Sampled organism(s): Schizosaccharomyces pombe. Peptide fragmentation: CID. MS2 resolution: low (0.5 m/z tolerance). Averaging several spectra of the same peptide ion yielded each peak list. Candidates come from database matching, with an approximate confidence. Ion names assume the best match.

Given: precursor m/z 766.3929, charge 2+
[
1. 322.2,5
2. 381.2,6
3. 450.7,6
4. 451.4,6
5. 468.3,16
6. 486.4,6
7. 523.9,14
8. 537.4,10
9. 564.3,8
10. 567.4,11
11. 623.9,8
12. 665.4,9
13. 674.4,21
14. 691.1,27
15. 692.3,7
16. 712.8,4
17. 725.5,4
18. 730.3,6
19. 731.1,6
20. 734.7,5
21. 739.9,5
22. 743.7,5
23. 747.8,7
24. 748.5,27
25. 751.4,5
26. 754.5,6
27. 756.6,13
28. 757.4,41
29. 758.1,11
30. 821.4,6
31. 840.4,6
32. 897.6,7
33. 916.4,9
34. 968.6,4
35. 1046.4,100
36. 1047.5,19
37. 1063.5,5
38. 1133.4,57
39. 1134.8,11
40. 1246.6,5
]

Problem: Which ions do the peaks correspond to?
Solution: 322.2 [y2 +M(ox)R]; 564.3 [y4 +LE]; 821.4 [y6 +EQ]; 1046.4 [y8 +PQ]; 523.9 [y8++]; 1133.4 [y9 +S]; 567.4 [y9++]; 1246.6 [y10 +L]; 623.9 [y10++]; 486.4 [b5]; 840.4 [b8 +PQE]; 968.6 [b9 +Q]; 665.4 [y11-H2O++]; 381.2 [b4-H2O]; 468.3 [b5-H2O]; 1063.5 [b10-H2O]; 674.4 [y11++ or y5-H2O]; 757.4 [p-H2O++]; 1047.5 [y8 M+1]

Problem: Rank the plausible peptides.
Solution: ALTLSPQEQLEM(ox)R
Chance of being right: 0.99

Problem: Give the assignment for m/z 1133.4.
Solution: Assignment for m/z 1133.4: y9, i.e. the last 9 residues (SPQEQLEMR), charge 1+.

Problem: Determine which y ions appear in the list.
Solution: y2, y4, y6, y8, y9 and y10.